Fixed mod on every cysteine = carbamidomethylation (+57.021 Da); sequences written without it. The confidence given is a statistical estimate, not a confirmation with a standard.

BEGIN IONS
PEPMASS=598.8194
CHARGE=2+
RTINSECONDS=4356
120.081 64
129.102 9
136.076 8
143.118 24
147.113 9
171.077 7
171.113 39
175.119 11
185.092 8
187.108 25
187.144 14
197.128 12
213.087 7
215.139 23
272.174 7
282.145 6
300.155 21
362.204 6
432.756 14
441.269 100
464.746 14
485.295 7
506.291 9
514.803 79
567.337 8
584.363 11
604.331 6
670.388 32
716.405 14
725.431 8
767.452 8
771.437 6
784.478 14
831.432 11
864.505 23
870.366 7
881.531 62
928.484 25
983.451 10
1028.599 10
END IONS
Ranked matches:
1. [+42.0106]-AGGPTTPLSPTR: very low
Peak labels: 175.119 -> y1, 670.388 -> y6, 771.437 -> y7, 171.077 -> b2

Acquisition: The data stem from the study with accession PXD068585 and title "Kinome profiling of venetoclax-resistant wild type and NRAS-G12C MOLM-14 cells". The material is from Homo sapiens. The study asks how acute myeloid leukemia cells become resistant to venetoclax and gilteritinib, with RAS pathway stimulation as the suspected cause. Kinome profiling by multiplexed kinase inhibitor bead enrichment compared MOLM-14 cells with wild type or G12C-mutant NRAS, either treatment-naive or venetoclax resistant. Recorded for this sample: strain: MOLM-14; material: cells; genotype: NRAS G12C; extract: multiplexed kinase inhibitor bead enrichment. The digesting enzyme was trypsin. Fragmentation was carried out by HCD, with Q Exactive HF as the instrument.